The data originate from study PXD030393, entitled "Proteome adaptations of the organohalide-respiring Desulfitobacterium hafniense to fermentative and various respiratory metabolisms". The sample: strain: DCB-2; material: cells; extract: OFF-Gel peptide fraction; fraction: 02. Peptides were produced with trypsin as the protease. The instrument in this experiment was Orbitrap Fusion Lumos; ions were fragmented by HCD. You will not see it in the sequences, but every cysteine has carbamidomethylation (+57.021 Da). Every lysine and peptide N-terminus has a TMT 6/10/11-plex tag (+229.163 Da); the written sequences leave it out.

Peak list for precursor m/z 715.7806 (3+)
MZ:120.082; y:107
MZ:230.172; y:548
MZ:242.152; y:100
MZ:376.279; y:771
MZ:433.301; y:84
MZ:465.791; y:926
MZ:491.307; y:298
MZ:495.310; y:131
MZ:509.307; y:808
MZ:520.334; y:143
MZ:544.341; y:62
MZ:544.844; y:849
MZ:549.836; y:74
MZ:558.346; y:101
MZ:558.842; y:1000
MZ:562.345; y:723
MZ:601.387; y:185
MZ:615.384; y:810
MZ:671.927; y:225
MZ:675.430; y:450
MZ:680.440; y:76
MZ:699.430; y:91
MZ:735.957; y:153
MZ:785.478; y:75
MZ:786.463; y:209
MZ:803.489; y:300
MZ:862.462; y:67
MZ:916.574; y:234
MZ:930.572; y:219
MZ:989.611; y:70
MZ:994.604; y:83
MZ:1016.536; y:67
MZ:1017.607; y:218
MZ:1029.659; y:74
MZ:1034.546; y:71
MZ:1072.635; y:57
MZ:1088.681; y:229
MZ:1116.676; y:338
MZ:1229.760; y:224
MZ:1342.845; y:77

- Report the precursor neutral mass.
  The m/z less the proton mass (1.00728), all multiplied by 3, is 2144.320 Da.

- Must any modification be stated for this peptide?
  Negative.

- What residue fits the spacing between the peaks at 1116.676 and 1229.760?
  Here the gap is 113.084, a match for leucine or isoleucine (L/I) with its residue mass of 113.084.

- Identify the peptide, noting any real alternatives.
  VKEDSVIIQIADK
Match confidence: very high, 99%

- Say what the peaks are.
  376.279 (y1+) | 491.307 (y2+) | 562.345 (y3+) | 675.430 (y4+) | 803.489 (y5+) | 916.574 (y6+) | 1029.659 (y7+) | 930.572 (b4+) | 465.791 (b4++) | 1017.607 (b5+) | 509.307 (b5++) | 1116.676 (b6+) | 558.842 (b6++) | 1229.760 (b7+) | 615.384 (b7++) | 1342.845 (b8+) | 671.927 (b8++) | 735.957 (b9++) | 785.478 (y5-H2O+) | 786.463 (y5-NH3+) | 549.836 (b6-H2O++) | 989.611 (a5+) | 1088.681 (a6+) | 242.152 (int IQ) | 230.172 (intact tag)

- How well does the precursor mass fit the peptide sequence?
  theoretical_mz=715.7748; error=+8.1 ppm.

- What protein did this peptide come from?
  Preprotein translocase, YajC subunit (Dhaf_3621, B8FQV1), residues 60 to 72.